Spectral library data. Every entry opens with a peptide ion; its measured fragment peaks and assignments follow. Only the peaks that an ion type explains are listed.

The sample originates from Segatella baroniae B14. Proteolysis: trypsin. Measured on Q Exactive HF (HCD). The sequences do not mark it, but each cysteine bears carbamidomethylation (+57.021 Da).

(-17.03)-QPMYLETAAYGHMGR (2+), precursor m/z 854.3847
136.076 56 immonium Y
175.119 5 y1
181.097 5 a2
209.092 4 b2
232.140 7 y2
243.134 4 internal LE
249.160 6 internal YL-CO
277.154 5 internal YL
340.132 91 b3
363.180 10 y3
475.200 63 a4
482.223 5 y9++
500.235 9 y4
503.195 61 b4
557.260 30 y5
603.286 5 y11++
616.281 25 b5
720.324 35 y6
745.317 8 b6
791.360 47 y7
828.357 7 b7-H2O
845.380 7 parent-H2O++
846.368 5 b7
862.398 48 y8
899.396 8 b8-H2O
945.433 4 y9-H2O
963.445 79 y9
988.447 4 b9
1074.476 16 y10-H2O
1092.488 100 y10
1205.570 47 y11
1368.624 6 y12
Confidence: 99%

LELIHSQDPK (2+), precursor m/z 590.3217
84.045 4 immonium E-H2O
84.081 16 immonium K-NH3
86.097 27 immonium L/I
101.108 3 immonium K
102.055 5 immonium E
110.072 11 immonium H
129.102 21 y1-H2O
130.086 7 y1-NH3
147.113 19 y1
215.139 16 a2
225.098 4 internal HS
226.155 17 y2-H2O
243.134 36 b2
244.165 100 y2
251.150 4 internal IH
331.124 2 internal SQD
353.155 2 internal HSQ
356.172 2 y6++
356.217 20 b3
364.233 3 internal LIH
468.183 43 internal HSQD
469.258 2 y8++
574.284 11 y5
578.366 6 a5
606.361 9 b5
693.389 3 b6
711.340 23 y6
824.424 10 y7
918.473 4 b8-H2O
936.478 30 b8
Confidence: 99%

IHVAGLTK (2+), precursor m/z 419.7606
72.081 17 immonium V
74.061 10 immonium T
84.081 24 immonium K-NH3
86.097 32 immonium L/I
101.108 2 immonium K
110.072 35 immonium H
129.102 35 y1-H2O
130.086 19 y1-NH3
143.118 2 internal VA-CO
147.113 28 y1
171.113 3 internal VA
209.140 11 internal HV-CO
223.155 18 a2
228.134 9 internal VAG
230.150 7 y2-H2O
237.135 15 internal HV
242.151 3 internal AGL
248.160 26 y2
251.150 60 b2
343.196 3 internal AGLT
350.219 13 b3
354.214 6 y7-H2O++
361.244 2 y3
363.219 100 y7++
365.194 3 internal HVAG
410.757 2 parent-H2O++
450.284 4 a5
471.291 2 y5-H2O
478.277 11 b5
489.303 28 y5
570.366 2 y6-H2O
588.372 41 y6
591.363 4 b6
725.432 4 y7
Confidence: 99%

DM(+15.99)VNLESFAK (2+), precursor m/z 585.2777
84.045 3 immonium E-H2O
84.081 10 immonium K-NH3
86.097 10 immonium L/I
88.040 7 a1
102.055 3 immonium E
120.081 9 immonium F
129.102 14 y1-H2O
130.086 10 y1-NH3
147.113 21 y1
199.071 24 b2-CH4SO
200.139 6 y2-H2O
214.118 6 internal VN
218.150 19 y2
228.134 8 internal NL
235.108 6 internal SF
245.059 3 b2-H2O
263.069 100 b2
298.140 7 b3-CH4SO
327.201 3 internal VNL
344.127 3 b3-H2O
357.176 5 internal NLE
362.137 10 b3
365.218 15 y3
444.210 4 internal NLES
452.250 33 y4
476.179 4 b4
525.267 4 b5-CH4SO
553.279 12 parent-CH4SO++
563.282 7 y5-H2O
581.292 25 y5
589.262 3 b5
694.377 24 y6
791.392 9 y7-NH3
808.418 57 y7
890.466 3 y8-NH3
907.487 52 y8
Confidence: 99%

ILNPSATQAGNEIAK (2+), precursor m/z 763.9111
129.102 6 y1-H2O
147.113 8 y1
185.092 7 internal PS
199.181 54 a2
212.103 19 internal NP
218.150 13 y2
227.175 50 b2
228.134 11 internal LN
230.115 7 internal TQ
341.218 24 b3
485.237 8 internal PSATQ
545.283 27 y11++
584.802 9 y12-H2O++
593.807 64 y12++
631.341 32 y6
641.824 8 y13-H2O++
650.827 7 y13++
702.378 40 y7
813.411 12 y8-NH3
830.437 18 y8
1002.521 34 y10
1089.554 27 y11
1168.593 7 y12-H2O
1169.582 7 y12-NH3
1186.606 100 y12
1300.650 22 y13
Confidence: 99%